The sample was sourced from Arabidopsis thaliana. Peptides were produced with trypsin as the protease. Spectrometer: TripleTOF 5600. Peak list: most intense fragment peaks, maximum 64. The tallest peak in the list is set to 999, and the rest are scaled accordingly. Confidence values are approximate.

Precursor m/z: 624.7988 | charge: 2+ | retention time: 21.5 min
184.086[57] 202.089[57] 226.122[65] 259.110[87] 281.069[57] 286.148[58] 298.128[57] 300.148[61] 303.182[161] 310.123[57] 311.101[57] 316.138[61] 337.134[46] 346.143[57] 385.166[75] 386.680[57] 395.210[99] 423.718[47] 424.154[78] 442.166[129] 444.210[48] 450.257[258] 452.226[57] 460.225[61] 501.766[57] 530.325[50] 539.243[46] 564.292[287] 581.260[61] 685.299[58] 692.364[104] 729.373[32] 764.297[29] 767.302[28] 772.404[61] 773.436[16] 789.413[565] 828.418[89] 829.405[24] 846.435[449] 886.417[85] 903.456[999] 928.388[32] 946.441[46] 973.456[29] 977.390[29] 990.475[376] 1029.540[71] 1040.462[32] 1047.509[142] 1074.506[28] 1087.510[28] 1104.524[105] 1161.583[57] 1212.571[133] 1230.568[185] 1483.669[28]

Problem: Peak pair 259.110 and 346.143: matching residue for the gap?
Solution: gap=87.033; residue=serine (S); residue mass=87.032

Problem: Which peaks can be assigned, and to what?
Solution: 303.182 (y2), 450.257 (y3), 564.292 (y4), 692.364 (y5), 789.413 (y6), 395.210 (y6++), 846.435 (y7), 423.718 (y7++), 903.456 (y8), 452.226 (y8++), 990.475 (y9), 1047.509 (y10), 1104.524 (y11), 259.110 (b4), 346.143 (b5), 685.299 (b9), 286.148 (y2-NH3), 829.405 (y7-NH3), 886.417 (y8-NH3), 973.456 (y9-NH3), 1087.510 (y11-NH3), 442.166 (b7-H2O), 928.388 (b11-H2O), 226.122 (internal PQ)

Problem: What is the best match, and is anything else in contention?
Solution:
1) SGGGSGGPQNFQR	confident, 99%

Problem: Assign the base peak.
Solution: The peak at m/z 903.456 is the ion y8, which here means the last 8 residues (GGPQNFQR), charge 1+.

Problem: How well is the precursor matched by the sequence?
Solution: Error in ppm: +15.0 (calculated m/z 624.7894).

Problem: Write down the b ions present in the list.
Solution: b4, b5 and b9.

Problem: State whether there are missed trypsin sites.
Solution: It has none.